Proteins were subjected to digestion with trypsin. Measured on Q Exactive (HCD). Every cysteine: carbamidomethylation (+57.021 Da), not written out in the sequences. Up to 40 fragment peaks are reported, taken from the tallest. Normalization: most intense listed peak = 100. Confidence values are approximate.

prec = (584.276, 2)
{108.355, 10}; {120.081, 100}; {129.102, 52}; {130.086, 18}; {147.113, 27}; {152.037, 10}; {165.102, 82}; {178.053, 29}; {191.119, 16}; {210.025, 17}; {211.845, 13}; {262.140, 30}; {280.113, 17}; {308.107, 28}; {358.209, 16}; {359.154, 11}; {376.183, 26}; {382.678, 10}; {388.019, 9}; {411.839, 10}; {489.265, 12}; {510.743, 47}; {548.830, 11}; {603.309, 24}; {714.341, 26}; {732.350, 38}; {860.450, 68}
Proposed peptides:
* FCKENINDK, probability 0.99
Modified residues: only the fixed ones; Elemental formula: C49H78N14O17S; Monoisotopic mass: 1166.5390 Da; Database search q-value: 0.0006; Protein: Signal transducer and activator of transcription 1-alpha/beta (STAT1, P42224); Protein positions: 542-550; Taxon: Homo sapiens; Order taken from the database: none
Peak annotations: 120.081 F immonium, 129.102 y1-H2O, 130.086 y1-NH3, 147.113 y1, 262.140 y2, 280.113 a2, 308.107 b2, 359.154 y3-NH3, 376.183 y3, 489.265 y4, 510.743 y8²⁺, 603.309 y5, 714.341 y6-H2O, 732.350 y6, 860.450 y7